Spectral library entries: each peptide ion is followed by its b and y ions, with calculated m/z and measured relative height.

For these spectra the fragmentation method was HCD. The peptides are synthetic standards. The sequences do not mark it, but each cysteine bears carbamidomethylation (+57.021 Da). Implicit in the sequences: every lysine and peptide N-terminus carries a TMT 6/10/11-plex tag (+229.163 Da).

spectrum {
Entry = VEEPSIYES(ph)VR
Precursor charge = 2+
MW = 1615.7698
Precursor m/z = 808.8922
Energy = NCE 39
m/z;Int.;Annotation
175.119;999;y(1)
458.281;949;b(2)
587.324;809;b(3)
771.409;699;b(5)
329.239;539;b(1)
274.187;410;y(2)
884.493;300;b(6)
1047.556;160;b(7)
684.377;110;b(4)
}

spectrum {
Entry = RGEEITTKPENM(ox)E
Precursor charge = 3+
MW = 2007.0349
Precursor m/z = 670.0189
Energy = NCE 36
m/z;Int.;Annotation
687.411;999;b(8)^2
572.335;330;b(3)
635.234;270;y(5)
351.193;250;b(4)^2
857.480;150;b(11)^2
800.459;140;b(10)^2
458.258;90;b(6)^2
407.735;80;b(5)^2
409.139;80;y(3)
286.671;70;b(3)^2
295.096;70;y(2)
701.378;60;b(4)
148.060;50;y(1)
508.782;50;b(7)^2
386.271;30;b(1)
814.462;30;b(5)
735.938;20;b(9)^2
915.510;20;b(6)
1016.557;20;b(7)
193.639;10;b(1)^2
992.492;10;y(6)
1093.540;10;y(7)
}

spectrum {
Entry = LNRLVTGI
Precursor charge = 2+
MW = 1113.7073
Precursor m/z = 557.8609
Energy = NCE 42
m/z;Int.;Annotation
343.254;999;b(1)
189.123;749;y(2)
132.102;500;y(1)
413.279;468;b(5)^2
457.297;468;b(2)
772.468;468;y(7)
290.171;406;y(3)
363.745;406;b(4)^2
492.314;406;b(7)^2
463.803;281;b(6)^2
613.398;156;b(3)
726.482;156;b(4)
658.425;125;y(6)
}

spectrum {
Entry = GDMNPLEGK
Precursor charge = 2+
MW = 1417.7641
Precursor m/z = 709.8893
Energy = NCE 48
m/z;Int.;Annotation
402.219;999;b(2)
647.302;290;b(4)
433.297;220;y(2)
533.259;160;b(3)
287.192;120;b(1)
376.276;100;y(1)
562.340;80;y(3)
744.355;60;b(5)
772.477;60;y(5)
675.424;30;y(4)
857.439;10;b(6)
}